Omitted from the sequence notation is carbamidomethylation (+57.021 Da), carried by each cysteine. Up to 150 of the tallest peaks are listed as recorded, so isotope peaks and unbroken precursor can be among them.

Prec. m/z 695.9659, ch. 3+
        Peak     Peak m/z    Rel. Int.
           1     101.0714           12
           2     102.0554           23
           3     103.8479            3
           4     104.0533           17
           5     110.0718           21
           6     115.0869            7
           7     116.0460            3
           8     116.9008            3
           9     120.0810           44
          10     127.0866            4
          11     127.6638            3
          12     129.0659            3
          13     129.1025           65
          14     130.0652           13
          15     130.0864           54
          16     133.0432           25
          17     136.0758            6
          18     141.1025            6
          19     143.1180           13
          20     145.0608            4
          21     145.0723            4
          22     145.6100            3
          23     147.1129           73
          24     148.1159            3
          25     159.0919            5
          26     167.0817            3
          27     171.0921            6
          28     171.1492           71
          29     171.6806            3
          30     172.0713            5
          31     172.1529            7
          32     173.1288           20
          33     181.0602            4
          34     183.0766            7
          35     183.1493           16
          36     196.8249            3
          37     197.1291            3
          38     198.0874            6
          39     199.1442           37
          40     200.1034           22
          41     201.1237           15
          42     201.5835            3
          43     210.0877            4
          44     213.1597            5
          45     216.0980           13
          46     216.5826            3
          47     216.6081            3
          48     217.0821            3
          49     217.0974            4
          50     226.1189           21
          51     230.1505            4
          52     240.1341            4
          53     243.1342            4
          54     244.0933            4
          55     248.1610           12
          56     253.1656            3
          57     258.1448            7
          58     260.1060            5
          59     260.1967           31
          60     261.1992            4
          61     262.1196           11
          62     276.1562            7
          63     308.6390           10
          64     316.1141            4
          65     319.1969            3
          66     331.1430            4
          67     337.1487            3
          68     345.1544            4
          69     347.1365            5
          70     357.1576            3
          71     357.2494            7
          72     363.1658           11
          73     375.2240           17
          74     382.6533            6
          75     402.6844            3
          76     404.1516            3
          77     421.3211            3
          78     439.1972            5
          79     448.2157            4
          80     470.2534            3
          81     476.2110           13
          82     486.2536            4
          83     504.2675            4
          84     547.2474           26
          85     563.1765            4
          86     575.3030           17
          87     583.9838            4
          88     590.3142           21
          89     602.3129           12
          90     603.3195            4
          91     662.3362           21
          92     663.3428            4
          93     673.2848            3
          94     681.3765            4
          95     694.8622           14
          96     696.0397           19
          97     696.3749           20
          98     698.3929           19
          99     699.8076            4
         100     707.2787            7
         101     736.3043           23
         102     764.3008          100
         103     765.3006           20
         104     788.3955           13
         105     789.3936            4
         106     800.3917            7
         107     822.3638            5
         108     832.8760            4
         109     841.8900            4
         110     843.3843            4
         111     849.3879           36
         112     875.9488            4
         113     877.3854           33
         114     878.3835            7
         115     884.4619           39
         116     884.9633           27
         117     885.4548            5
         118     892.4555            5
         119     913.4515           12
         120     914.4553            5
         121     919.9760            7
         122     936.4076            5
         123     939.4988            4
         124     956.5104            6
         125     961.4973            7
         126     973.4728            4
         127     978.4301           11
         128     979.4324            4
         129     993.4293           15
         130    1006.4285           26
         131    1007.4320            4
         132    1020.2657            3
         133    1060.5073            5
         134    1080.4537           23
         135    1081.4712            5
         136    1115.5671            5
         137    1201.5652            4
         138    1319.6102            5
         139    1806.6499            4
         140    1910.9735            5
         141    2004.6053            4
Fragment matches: 102.0554 immonium E, 104.0533 immonium M, 129.1025 y1-H2O, 130.0864 y1-NH3, 133.0432 immonium C(cam), 147.1129 y1, 148.1159 y1 iso1, 260.1060 internal GMA, 260.1967 y2, 261.1992 y2 iso1, 316.1141 internal AED, 331.1430 internal CGL, 375.2240 y3, 382.6533 b7++, 402.6844 y7-H2O++, 439.1972 b8++, 448.2157 a4, 476.2110 b4, 486.2536 y4-H2O, 504.2675 y4, 547.2474 b5, 575.3030 y5, 662.3362 y6, 663.3428 y6 iso1, 707.2787 b6, 736.3043 a7, 764.3008 b7, 765.3006 b7 iso1, 822.3638 y7, 849.3879 a8, 877.3854 b8, 878.3835 b8 iso1, 936.4076 y8, 978.4301 a9, 979.4324 a9 iso1, 993.4293 y9, 1006.4285 b9, 1007.4320 b9 iso1, 1080.4537 y10
Peptide: RMGMACGLESGNCSAEDLK
Posterior probability: 0.99
Modifications: only the fixed ones
Share of listed intensity explained: 46%
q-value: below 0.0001
Protein: Transcription factor Dp-1 (Tfdp1, Q08639)
Taxon: Mus musculus
Measured neutral mass: 2084.876 Da

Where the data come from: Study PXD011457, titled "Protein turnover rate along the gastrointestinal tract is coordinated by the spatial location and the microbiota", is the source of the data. Material from Mus musculus was analysed. Recorded for this sample: fraction: SAX fraction pH 11. The peptides come from proteins digested with trypsin. The experiment used HCD for fragmentation.